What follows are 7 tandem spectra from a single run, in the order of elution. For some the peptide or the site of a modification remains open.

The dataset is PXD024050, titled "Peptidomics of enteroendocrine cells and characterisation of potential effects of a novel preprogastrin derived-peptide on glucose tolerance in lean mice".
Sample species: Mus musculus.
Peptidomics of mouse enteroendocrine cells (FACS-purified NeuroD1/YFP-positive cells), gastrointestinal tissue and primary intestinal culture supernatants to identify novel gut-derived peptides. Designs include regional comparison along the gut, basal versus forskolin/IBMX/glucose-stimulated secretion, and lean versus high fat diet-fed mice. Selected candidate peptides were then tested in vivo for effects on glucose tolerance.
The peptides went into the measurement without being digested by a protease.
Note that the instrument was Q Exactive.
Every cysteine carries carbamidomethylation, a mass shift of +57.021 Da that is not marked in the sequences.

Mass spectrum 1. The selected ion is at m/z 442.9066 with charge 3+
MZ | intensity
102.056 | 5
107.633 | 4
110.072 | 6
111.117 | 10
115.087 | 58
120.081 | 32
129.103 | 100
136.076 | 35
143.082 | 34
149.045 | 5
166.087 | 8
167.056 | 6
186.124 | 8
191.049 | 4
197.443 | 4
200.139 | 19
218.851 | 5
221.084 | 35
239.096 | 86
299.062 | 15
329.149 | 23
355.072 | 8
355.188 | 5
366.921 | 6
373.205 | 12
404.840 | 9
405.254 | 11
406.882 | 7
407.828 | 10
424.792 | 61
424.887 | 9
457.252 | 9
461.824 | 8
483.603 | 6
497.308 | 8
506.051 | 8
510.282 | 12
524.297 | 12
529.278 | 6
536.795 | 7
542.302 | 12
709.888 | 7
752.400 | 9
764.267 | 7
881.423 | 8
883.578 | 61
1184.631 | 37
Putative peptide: AATGKQELAKYF (strong)
Assignments: 102.056: imm. E; 115.087: a2; 120.081: imm. F; 136.076: imm. Y; 143.082: b2; 166.087: y1; 329.149: y2; 457.252: y3; 542.302: y9++; 752.400: y6-H2O; 881.423: y7-NH3; 1184.631: y10

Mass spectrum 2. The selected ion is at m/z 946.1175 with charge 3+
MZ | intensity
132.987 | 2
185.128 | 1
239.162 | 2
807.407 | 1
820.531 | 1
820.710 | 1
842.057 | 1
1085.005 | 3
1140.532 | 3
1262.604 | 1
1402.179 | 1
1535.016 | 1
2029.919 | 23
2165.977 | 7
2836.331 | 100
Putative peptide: ALEGWLHPEDRGQAEETEEELEIR (weak)
Assignments: 185.128: b2; 807.407: b7; 1140.532: y19++; 2029.919: y17; 2836.331: precursor

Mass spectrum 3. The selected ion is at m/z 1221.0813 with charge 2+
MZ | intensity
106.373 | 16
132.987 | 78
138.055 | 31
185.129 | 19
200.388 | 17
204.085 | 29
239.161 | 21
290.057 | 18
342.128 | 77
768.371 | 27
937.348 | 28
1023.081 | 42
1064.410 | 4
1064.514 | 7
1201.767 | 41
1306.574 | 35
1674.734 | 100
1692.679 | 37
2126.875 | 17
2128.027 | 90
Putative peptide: ALEPEDLPQAAEQDEM(ox)RLELQ (strong)
Assignments: 185.129: b2; 342.128: int. PED; 768.371: b7; 1064.514: b10; 1306.574: y10; 2128.027: y18

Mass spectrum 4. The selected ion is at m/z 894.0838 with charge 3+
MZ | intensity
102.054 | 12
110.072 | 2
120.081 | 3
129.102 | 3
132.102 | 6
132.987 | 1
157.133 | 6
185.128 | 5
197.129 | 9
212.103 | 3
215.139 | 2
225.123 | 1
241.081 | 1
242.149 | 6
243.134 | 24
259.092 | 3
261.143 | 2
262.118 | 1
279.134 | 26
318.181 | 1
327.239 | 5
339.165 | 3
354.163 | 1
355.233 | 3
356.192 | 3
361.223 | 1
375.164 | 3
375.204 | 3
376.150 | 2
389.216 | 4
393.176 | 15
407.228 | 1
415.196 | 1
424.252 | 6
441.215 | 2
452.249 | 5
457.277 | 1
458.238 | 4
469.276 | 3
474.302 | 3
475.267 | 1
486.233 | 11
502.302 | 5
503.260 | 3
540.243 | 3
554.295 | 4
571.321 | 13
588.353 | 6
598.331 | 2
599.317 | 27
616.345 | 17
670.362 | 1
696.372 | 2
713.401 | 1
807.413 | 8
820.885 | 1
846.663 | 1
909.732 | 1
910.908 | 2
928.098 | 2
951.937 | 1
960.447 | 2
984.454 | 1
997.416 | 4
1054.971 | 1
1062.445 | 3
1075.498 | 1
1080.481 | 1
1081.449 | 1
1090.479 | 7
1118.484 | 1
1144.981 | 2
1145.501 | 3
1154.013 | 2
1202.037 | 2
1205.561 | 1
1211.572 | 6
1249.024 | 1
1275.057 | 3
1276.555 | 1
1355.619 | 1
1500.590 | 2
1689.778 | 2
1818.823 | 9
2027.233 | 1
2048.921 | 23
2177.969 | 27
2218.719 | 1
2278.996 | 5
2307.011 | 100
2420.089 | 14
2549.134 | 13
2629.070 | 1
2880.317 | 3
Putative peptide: ALEGWLHPEDRGQAEETEEELEI (very strong)
Assignments: 102.054: imm. E; 110.072: imm. H; 132.102: y1; 157.133: a2; 185.128: b2; 241.081: int. EE-H2O; 243.134: y2-H2O; 259.092: int. EE; 261.143: y2; 486.233: int. LEGW; 670.362: b6; 807.413: b7; 951.937: b17-NH3++; 960.447: b17++; 1080.481: b19-H2O++; 1145.501: b20-NH3++; 1154.013: b20++; 1202.037: b21-NH3++; 1275.057: b22++; 1689.778: b15; 1818.823: b16; 2048.921: b18; 2177.969: b19; 2307.011: b20; 2420.089: b21; 2549.134: b22

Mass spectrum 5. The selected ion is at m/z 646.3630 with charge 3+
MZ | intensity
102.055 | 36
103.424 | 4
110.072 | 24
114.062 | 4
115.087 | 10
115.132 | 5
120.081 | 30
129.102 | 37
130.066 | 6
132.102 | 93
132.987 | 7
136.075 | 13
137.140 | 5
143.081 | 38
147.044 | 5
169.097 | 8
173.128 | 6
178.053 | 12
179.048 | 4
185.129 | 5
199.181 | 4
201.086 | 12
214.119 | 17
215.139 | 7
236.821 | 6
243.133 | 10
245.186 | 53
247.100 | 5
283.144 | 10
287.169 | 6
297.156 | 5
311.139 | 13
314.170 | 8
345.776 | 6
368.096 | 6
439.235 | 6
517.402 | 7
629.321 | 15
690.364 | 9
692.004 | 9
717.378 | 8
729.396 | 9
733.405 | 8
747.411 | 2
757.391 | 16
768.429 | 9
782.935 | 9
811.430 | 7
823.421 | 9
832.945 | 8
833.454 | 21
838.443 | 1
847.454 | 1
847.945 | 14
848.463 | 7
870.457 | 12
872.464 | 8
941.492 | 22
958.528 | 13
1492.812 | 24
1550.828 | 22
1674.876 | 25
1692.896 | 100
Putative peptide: AAATGKQELAKYFLAELL (very strong)
Assignments: 102.055: imm. E; 115.087: a2; 120.081: imm. F; 132.102: y1; 136.075: imm. Y; 143.081: b2; 185.129: int. LA; 201.086: int. AE; 214.119: b3; 215.139: int. EL-CO; 243.133: int. EL; 245.186: y2; 283.144: int. YF-CO; 287.169: int. TGK; 297.156: b4-H2O; 311.139: int. YF; 314.170: int. ELA; 439.235: int. KYF; 690.364: b13++; 757.391: b8; 838.443: b16-NH3++; 870.457: b9; 941.492: b10; 1492.812: b14; 1674.876: b16-H2O; 1692.896: b16

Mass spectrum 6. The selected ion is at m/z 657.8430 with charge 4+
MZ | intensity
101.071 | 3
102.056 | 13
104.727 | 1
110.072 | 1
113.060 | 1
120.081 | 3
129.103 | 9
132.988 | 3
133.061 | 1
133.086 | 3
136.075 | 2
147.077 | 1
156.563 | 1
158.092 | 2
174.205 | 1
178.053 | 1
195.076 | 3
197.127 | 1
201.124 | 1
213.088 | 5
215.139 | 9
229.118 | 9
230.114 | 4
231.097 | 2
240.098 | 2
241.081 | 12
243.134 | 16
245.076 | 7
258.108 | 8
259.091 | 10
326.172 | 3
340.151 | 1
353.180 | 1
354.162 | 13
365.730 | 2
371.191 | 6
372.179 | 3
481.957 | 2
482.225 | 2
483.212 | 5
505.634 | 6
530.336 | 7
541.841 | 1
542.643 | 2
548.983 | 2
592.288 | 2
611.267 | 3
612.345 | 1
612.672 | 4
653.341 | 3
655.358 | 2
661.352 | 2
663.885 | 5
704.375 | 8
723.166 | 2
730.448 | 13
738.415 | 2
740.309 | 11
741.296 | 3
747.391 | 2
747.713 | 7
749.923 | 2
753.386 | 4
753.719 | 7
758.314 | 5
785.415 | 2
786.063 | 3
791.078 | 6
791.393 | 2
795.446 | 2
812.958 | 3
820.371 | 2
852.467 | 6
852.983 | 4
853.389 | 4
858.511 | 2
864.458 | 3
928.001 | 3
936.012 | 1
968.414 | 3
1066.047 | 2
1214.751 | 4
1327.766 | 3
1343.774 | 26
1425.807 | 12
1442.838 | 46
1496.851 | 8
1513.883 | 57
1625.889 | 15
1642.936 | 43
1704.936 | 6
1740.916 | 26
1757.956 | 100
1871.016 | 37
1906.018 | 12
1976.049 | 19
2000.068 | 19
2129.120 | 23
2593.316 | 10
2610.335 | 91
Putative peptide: QELEEELDEAVERSLQSILRKN (very strong)
Assignments: 101.071: a1; 102.056: imm. E; 133.061: y1; 201.124: int. SL; 215.139: int. EL-CO; 229.118: int. LD; 230.114: a2; 231.097: int. EE-CO; 240.098: b2-H2O; 241.081: b2-NH3; 243.134: int. EL; 245.076: int. DE; 258.108: b2; 259.091: int. EE; 353.180: b3-H2O; 354.162: b3-NH3; 365.730: y6++; 371.191: b3; 482.225: b4-H2O; 483.212: b4-NH3; 530.336: y4; 611.267: b5-H2O; 653.341: precursor-H2O++++; 663.885: y11-NH3++; 730.448: y6; 740.309: b6-H2O; 741.296: b6-NH3; 753.386: y19+++; 753.719: y19+++ M+1; 758.314: b6; 791.078: y20+++; 812.958: y14-H2O++; 820.371: b14-H2O++; 853.389: b7-H2O; 858.511: y7; 936.012: y16++; 968.414: b8-H2O; 1214.751: y10; 1343.774: y11; 1425.807: y12-NH3; 1442.838: y12; 1496.851: y13-NH3; 1513.883: y13; 1625.889: y14-NH3; 1642.936: y14; 1740.916: y15-NH3; 1757.956: y15; 1871.016: y16; 2000.068: y17; 2129.120: y18

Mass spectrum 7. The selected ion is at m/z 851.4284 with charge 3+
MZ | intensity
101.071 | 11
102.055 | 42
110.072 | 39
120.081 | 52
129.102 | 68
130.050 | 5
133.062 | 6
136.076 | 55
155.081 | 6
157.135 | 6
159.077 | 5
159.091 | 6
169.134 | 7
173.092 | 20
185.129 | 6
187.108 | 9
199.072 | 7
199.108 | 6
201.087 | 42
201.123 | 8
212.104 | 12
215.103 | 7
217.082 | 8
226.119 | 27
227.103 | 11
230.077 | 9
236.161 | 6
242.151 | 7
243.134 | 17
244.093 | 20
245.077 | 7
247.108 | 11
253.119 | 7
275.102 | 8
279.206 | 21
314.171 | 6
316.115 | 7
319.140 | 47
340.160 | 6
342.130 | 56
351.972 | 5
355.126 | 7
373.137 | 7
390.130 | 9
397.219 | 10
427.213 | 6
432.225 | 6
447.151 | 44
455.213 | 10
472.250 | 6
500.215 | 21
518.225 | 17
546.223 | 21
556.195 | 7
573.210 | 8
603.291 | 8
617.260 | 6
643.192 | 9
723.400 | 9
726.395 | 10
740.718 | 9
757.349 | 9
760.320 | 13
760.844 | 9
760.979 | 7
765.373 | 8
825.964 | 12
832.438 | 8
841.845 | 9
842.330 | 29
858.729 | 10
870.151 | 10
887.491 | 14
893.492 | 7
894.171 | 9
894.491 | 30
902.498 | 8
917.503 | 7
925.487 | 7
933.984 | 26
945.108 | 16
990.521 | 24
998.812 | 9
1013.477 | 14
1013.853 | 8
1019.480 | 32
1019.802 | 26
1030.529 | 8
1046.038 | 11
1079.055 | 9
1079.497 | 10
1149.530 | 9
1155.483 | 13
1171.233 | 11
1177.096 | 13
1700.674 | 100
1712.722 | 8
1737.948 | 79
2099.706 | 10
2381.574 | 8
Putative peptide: AEDQELESLSAIEAELEKVAHQL (strong)
Assignments: 101.071: imm. Q; 102.055: imm. E; 110.072: imm. H; 173.092: a2; 201.087: b2; 226.119: y4-NH3++; 242.151: y2-H2O; 243.134: y2-NH3; 314.171: int. AIE; 316.115: b3; 355.126: int. EDQ-H2O; 373.137: int. EDQ; 397.219: y3; 556.195: b5-NH3; 573.210: b5; 825.964: y15++; 925.487: y17-NH3++; 933.984: y17++; 990.521: y18++; 1046.038: y19-H2O++; 1737.948: y16